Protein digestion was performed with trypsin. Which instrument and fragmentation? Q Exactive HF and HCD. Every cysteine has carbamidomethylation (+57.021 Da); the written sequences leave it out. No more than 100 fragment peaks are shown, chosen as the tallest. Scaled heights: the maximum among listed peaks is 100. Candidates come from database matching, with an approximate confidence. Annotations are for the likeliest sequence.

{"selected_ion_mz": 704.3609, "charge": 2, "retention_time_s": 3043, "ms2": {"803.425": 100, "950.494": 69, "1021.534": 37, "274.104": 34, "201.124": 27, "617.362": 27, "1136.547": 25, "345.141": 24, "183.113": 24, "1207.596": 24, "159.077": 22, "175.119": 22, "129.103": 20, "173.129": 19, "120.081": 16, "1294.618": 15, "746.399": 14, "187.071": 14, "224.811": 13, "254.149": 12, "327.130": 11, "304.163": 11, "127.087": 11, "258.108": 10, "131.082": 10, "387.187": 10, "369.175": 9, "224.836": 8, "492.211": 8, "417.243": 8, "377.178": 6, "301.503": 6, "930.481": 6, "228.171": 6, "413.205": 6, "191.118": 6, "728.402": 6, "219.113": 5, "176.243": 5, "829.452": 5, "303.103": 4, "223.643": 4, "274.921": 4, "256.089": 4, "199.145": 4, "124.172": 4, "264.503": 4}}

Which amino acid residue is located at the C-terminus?
It is arginine (R).

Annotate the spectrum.
* 175.12 = y1 +R
* 304.16 = y2 +E
* 417.24 = y3 +I
* 617.36 = y5 +SL
* 746.40 = y6 +E
* 803.43 = y7 +G
* 950.49 = y8 +F
* 1021.53 = y9 +A
* 1136.55 = y10 +D
* 1207.60 = y11 +A
* 1294.62 = y12 +S
* 201.12 = b2 +IS
* 387.19 = b4 +AD
* 728.40 = y6-H2O
* 183.11 = b2-H2O
* 254.15 = b3-H2O
* 369.18 = b4-H2O
* 173.13 = a2
* 131.08 = internal-SA-CO
* 159.08 = internal-SA
* 187.07 = internal-AD
* 191.12 = internal-AF-CO
* 219.11 = internal-AF
* 258.11 = internal-ADA
* 274.10 = internal-SAD
* 345.14 = internal-SADA
* 120.08 = imm(F)

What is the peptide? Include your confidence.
{"ISADAFGESLIER": "very high"}

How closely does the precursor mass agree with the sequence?
theoretical_mz=704.3594; error=+2.2 ppm.

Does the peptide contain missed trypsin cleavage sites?
None were missed.

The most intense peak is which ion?
The ion y7 accounts for m/z 803.425: the last 7 residues (GESLIER), charge 1+.